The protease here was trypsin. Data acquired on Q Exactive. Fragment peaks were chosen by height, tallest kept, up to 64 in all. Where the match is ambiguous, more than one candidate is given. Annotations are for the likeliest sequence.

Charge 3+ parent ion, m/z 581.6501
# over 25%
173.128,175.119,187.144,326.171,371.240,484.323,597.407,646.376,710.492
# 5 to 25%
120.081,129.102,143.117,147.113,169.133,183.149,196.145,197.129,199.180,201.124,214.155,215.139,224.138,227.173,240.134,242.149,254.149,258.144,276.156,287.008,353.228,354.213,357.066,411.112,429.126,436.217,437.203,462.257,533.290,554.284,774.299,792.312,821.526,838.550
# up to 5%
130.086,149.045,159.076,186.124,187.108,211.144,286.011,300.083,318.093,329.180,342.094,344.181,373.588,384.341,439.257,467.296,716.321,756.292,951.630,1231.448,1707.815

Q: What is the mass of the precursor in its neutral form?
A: 1741.928 Da [(m/z − 1.00728) × 3].

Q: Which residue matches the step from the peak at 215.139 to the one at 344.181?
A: With a residue mass of 129.043, glutamate (E) matches the gap of 129.042.

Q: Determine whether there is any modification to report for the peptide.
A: Negative.

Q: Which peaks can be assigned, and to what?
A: 175.119 is y1; 371.240 is y3; 186.124 is y3 2+; 484.323 is y4; 597.407 is y5; 710.492 is y6; 838.550 is y7; 951.630 is y8; 215.139 is b2; 344.181 is b3; 792.312 is b7; 353.228 is y3-H2O; 354.213 is y3-NH3; 467.296 is y4-NH3; 821.526 is y7-NH3; 197.129 is b2-H2O; 326.171 is b3-H2O; 774.299 is b7-H2O; 187.144 is a2; 183.149 is internal LP-CO; 199.180 is internal LI-CO; 211.144 is internal LP; 214.155 is internal LQ-CO; 227.173 is internal LI; 242.149 is internal LQ; 300.083 is internal DDS-H2O; 318.093 is internal DDS

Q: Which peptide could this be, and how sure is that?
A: TLEDDSMLQLILPVR
Est. probability: 99%